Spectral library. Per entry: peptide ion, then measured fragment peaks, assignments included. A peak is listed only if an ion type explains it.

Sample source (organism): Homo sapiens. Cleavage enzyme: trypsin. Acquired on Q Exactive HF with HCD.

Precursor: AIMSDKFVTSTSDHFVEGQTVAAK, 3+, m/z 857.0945
185.129 = 6814 "b2"
218.150 = 4840 "y2"
289.187 = 6525 "y3"
593.815 = 3123 "y11(2+)"
674.383 = 3991 "y7"
760.854 = 4590 "b14(2+)"
795.719 = 5797 "y22(3+)"
803.426 = 6870 "y8"
834.392 = 3586 "b15(2+)"
839.412 = 5124 "y16(2+)"
851.423 = 5284 "p-NH3(3+)"
883.931 = 3004 "b16(2+)"
888.947 = 3842 "y17(2+)"
892.459 = 3075 "b8"
902.495 = 9999 "y9"
948.448 = 2892 "b17(2+)"
962.483 = 5892 "y18(2+)"
1040.989 = 2607 "b19(2+)"
1049.564 = 7542 "y10"
1082.509 = 4056 "b20-H2O(2+)"
1091.511 = 2396 "b20(2+)"
1127.555 = 5732 "y21(2+)"
1193.083 = 5297 "y22(2+)"
1383.652 = 4663 "b13"
ID confidence: almost certain, 99%

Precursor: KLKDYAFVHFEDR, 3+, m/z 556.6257
120.081 = 8588 "imm(F)"
136.076 = 4051 "imm(Y)"
175.119 = 9999 "y1"
352.163 = 4076 "y5(2+)"
566.256 = 8050 "y4"
703.315 = 7385 "y5"
713.845 = 3336 "y11(2+)"
802.390 = 3392 "y6"
949.456 = 4000 "y7"
ID confidence: almost certain, 99%

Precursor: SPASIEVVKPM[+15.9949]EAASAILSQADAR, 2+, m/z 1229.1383
175.119 = 1150 "y1"
246.156 = 3754 "y2"
256.129 = 685 "b3"
325.151 = 812 "b4-H2O"
343.162 = 967 "b4"
438.235 = 1323 "b5-H2O"
456.246 = 773 "b5"
567.276 = 800 "b6-H2O"
585.287 = 3340 "b6"
597.325 = 780 "int PASIEV"
647.314 = 870 "y6"
656.362 = 1103 "a7"
666.346 = 1685 "b7-H2O"
684.357 = 4891 "b7"
760.398 = 796 "y7"
765.417 = 1366 "b8-H2O"
783.427 = 3577 "b8"
837.926 = 927 "y16(2+)"
911.522 = 751 "b9"
1004.517 = 1366 "b20-H2O(2+)"
1031.556 = 739 "y10"
1102.587 = 860 "y11"
1197.147 = 9999 "p-CH4SO(2+)"
1220.630 = 1907 "p-NH3(2+)"
1482.761 = 9550 "y15-CH4SO"
1546.759 = 9542 "y15"
1610.857 = 2895 "y16-CH4SO"
1674.852 = 3304 "y16"
1709.920 = 1487 "y17-CH4SO"
1773.927 = 1735 "y17"
ID confidence: almost certain, 99%